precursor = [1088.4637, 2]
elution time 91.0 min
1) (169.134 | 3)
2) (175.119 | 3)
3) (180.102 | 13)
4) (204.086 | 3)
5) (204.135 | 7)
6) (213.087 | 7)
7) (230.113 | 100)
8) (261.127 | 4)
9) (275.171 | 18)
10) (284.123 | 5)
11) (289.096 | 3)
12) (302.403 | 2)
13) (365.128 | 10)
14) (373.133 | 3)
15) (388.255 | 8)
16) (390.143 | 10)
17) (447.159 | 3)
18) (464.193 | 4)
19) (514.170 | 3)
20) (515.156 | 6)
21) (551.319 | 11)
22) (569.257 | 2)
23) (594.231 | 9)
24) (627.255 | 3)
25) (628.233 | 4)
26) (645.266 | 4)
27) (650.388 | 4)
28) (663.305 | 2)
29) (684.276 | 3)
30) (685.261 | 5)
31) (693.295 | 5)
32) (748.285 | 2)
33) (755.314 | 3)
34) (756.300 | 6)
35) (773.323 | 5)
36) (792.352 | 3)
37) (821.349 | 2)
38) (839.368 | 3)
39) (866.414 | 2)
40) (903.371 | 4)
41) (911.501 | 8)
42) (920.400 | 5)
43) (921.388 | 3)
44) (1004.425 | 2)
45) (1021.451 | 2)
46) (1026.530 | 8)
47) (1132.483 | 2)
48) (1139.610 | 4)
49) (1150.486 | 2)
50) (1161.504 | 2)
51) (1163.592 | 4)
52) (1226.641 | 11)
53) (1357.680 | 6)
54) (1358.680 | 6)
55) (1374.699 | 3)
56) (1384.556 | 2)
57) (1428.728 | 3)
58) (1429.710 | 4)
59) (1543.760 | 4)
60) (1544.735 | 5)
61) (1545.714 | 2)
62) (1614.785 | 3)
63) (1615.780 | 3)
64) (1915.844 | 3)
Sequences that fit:
  QC(+57.02)QDLGAFTESM(+15.99)VVFGC(+57.02)PN, probability 0.99
Formula: C91H138N24O32S3
Calculated monoisotopic mass: 2174.9071 Da
Mass error: +2.6 ppm
Intensity explained: 54%
Bonds covered: 12 of 18
Protein: Complement C3 (C3, P01024)
Order taken from the database: Q1-C2, Q3-L5, G6-A7, S11-M12, P18-N19
Peak identities:
y(2)-NH3 213.087
y(2) 230.113
b(2) 289.096
int(FGC(+57.02)) 365.128
y(3) 390.143
y(4) 447.159
int(VFGC(+57.02)) 464.193
b(4)-H2O 514.170
b(4)-NH3 515.156
y(5) 594.231
b(5)-H2O 627.255
b(5)-NH3 628.233
b(5) 645.266
b(6)-H2O 684.276
b(6)-NH3 685.261
y(6) 693.295
b(7)-H2O 755.314
b(7)-NH3 756.300
b(7) 773.323
b(8)-NH3 903.371
b(8) 920.400
b(9)-NH3 1004.425
b(9) 1021.451
b(10)-H2O 1132.483
b(10) 1150.486
b(12) 1384.556

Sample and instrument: The sample was sourced from Homo sapiens. Experimental condition: material: wound fluid; clinical group: fingertip amputation wound; treatment: silicone finger cap. Proteins were proteolysed with trypsin. Run on Q Exactive HF.